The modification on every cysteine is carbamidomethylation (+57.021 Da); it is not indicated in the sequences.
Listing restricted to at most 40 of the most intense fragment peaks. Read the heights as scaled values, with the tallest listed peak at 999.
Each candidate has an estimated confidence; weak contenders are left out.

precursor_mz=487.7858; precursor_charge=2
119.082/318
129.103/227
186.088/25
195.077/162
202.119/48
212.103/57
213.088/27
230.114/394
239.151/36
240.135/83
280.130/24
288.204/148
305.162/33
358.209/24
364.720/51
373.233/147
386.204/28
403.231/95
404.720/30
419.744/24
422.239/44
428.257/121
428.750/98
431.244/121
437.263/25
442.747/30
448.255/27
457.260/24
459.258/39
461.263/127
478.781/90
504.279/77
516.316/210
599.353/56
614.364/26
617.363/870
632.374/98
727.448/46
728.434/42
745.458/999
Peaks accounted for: y2 (288.204); y3 (403.231); y4 (516.316); y5 (617.363); y6 (745.458); y6²⁺ (373.233); y7²⁺ (437.263); b2 (230.114); b3 (358.209); b4 (459.258); b7²⁺ (422.239); y3-NH3 (386.204); y5-H2O (599.353); y6-H2O (727.448); y6-NH3 (728.434); y6-NH3²⁺ (364.720); y7-H2O²⁺ (428.257); y7-NH3²⁺ (428.750); b2-H2O (212.103); b2-NH3 (213.088); a2 (202.119); p-H2O²⁺ (478.781)
Top candidate: TQKTIDRL
Reliability: very strong
Lower-ranked matches: none
Molecular formula: C41H75N13O14
Mass error: +1.4 ppm
Matched intensity: 71%
Bonds covered: 7 of 7
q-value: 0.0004

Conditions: The sample comes from Homo sapiens. Experimental condition: method: Orbitrap Fusion Lumos, chymotrypsin digest, EThcD. Proteins were proteolysed with chymotrypsin. Fragmented using HCD.